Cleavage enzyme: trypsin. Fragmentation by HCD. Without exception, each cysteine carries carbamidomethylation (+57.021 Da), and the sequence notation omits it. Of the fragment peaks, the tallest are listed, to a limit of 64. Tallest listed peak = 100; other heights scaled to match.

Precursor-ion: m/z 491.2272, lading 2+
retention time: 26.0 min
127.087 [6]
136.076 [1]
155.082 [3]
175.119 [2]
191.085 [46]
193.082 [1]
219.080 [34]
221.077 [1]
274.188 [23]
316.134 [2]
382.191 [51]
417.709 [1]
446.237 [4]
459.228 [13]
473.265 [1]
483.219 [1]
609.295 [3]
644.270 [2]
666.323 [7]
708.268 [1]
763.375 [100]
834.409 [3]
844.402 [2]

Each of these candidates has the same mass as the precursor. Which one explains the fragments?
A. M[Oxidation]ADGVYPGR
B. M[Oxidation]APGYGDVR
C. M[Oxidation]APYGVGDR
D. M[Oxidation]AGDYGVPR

The answer is B. Counting the matched b and y ions gives 6 for A, 12 for B, 9 for C and 6 for D.

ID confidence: 99%
Explained peaks:
136.076: Y immonium
155.082: b2-CH4SO
175.119: y1
191.085: a2
219.080: b2
274.188: y2
316.134: b3
382.191: y7++
417.709: y8++
446.237: y4
459.228: precursor-CH4SO++
609.295: y5
644.270: b7-CH4SO
666.323: y6
708.268: b7
763.375: y7
834.409: y8